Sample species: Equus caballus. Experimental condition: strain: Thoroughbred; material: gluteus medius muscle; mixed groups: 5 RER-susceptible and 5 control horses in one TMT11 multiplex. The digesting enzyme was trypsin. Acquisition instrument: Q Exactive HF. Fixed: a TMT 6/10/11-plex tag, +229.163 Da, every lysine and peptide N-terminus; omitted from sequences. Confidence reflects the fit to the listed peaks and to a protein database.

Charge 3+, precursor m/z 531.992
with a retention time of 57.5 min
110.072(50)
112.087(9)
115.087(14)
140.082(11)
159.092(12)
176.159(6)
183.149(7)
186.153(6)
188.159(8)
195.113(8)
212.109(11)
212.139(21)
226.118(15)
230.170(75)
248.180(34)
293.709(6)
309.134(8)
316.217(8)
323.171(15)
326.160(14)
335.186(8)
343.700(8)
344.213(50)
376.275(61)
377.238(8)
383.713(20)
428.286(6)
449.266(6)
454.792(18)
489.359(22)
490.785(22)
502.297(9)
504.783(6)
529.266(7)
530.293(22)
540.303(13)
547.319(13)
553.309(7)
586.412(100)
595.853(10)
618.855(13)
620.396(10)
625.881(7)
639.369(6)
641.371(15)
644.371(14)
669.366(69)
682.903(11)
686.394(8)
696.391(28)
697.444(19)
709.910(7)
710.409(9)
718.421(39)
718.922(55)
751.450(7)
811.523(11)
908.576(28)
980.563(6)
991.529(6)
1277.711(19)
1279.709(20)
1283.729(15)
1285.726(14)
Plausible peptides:
  NWRPPQPLK	99%
Molecular formula: C69[13C]8H122N18[15N]2O16; Calculated monoisotopic mass: 1592.9557 Da; Matched intensity: 53%; Cleavages seen: 7 of 8; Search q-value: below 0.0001; Precursor neutral mass: 1592.954 Da; Residues whose order the peaks leave open: P5-Q6
Interpreted peaks: 376.275 is y1 | 489.359 is y2 | 586.412 is y3 | 293.709 is y3^2+ | 811.523 is y5 | 908.576 is y6 | 454.792 is y6^2+ | 625.881 is y8^2+ | 344.213 is b1 | 530.293 is b2 | 686.394 is b3 | 343.700 is b3^2+ | 504.783 is b6^2+ | 553.309 is b7^2+ | 697.444 is y4-NH3 | 669.366 is b3-NH3 | 335.186 is b3-NH3^2+ | 383.713 is b4-NH3^2+ | 991.529 is b6-NH3 | 316.217 is a1 | 502.297 is a2 | 195.113 is internal PP | 226.118 is internal PQ | 323.171 is internal PPQ | 112.087 is immonium R-NH3 | 159.092 is immonium W | 230.170 is tag ion